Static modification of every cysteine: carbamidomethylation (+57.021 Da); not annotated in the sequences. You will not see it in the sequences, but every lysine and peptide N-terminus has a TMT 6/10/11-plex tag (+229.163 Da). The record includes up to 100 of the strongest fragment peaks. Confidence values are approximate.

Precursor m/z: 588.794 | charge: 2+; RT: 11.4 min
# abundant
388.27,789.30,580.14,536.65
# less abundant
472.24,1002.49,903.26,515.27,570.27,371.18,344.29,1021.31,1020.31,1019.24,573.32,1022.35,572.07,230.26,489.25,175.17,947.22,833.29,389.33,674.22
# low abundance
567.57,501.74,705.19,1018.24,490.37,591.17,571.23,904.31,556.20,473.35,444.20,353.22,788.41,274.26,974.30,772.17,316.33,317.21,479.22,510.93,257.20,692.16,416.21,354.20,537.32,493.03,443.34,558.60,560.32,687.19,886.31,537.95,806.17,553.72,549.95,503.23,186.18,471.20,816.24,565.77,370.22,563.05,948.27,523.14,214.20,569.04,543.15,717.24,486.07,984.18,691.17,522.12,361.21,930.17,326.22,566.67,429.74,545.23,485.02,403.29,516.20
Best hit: NQDSDNVR
ID confidence: 0.99
Other contenders: none found
Calculated mass: 1175.5734 Da
Explained intensity: 64%
Order taken from the database: D3-S4
Ions assigned:
175.17 y1
274.26 y2
388.27 y3
705.19 y6
353.22 y6^2
833.29 y7
344.29 b1
472.24 b2
674.22 b4
789.30 b5
903.26 b6
1002.49 b7
257.20 y2-NH3
371.18 y3-NH3
573.32 y5-NH3
570.27 b3-NH3
772.17 b5-NH3
316.33 a1
444.20 a2
580.14 parent-H2O^2
389.33 y3 13C
473.35 b2 13C
571.23 b3-NH3 13C
904.31 b6 13C

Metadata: Species sampled: Mus musculus. Cleavage enzyme: trypsin. Method used for fragmentation: CID. Fragment m/z values are accurate only to about 0.5.